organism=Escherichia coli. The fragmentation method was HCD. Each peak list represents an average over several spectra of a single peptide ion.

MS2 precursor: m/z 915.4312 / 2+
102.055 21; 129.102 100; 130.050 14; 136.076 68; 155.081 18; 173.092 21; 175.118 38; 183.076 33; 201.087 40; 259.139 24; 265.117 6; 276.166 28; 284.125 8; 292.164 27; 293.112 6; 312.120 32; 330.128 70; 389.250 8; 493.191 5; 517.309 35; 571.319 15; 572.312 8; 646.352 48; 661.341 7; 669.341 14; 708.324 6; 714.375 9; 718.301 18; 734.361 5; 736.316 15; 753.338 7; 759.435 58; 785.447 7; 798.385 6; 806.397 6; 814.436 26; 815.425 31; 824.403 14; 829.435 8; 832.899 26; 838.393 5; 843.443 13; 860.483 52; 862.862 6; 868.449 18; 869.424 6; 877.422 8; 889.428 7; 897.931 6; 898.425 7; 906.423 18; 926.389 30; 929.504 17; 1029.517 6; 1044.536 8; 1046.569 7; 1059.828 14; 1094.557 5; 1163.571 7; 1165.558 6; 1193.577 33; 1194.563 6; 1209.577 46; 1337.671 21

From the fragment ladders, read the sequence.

The neutral mass of the precursor (m/z 915.4312, 2+) is 1828.848 Da.

With water plus a proton (19.018) as the starting point, the y ladder from the C-terminus reads:
y1 175.118: +156.100 = R
y2 276.166: +101.048 = T
y3 389.250: +113.084 = L/I
y4 517.309: +128.059 = Q
y5 646.352: +129.043 = E
y6 759.435: +113.083 = L/I
y7 860.483: +101.048 = T
y ion 1094.557: +234.074 = a gap (could be M(+15.99) + S, in either order)
y ion 1209.577: +115.020 = D
y ion 1337.671: +128.094 = K
Delta mass, final y ion to intact peptide (MH+): 492.18 = unidentified residues

b series, N-terminal residue first, counted from a proton (1.007):
b2 201.087: +200.080 = a gap (could be A + E, or C + P, in either order)
b3 330.128: +129.041 = E
b4 493.191: +163.063 = Y
b6 736.316: +243.125 = a gap (could be D + K, or R + S, in either order)

Partial sequence: {200.080}EYKD{234.074}TLEQLTR. Any L could be I.

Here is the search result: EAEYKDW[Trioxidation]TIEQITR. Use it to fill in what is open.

The gap of 200.080 is EA, calculated 200.080.
The gap of 234.074 is W[Trioxidation], calculated 234.064.
Total: 1828.848 Da calculated, 1828.848 Da from the precursor.

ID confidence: near certain, 99%
Explained peaks: 175.118 (y1) | 276.166 (y2) | 389.250 (y3) | 517.309 (y4) | 646.352 (y5) | 759.435 (y6) | 860.483 (y7) | 1094.557 (y8) | 1209.577 (y9) | 1337.671 (y10) | 669.341 (y10++) | 201.087 (b2) | 330.128 (b3) | 493.191 (b4) | 736.316 (b6) | 259.139 (y2-NH3) | 806.397 (y12-H2O++) | 183.076 (b2-H2O) | 312.120 (b3-H2O) | 718.301 (b6-H2O) | 102.055 (a1) | 173.092 (a2) | 708.324 (a6) | 906.423 (precursor-H2O++) | 265.117 (EY-CO internal) | 292.164 (YK internal) | 293.112 (EY internal) | 136.076 (imm(Y))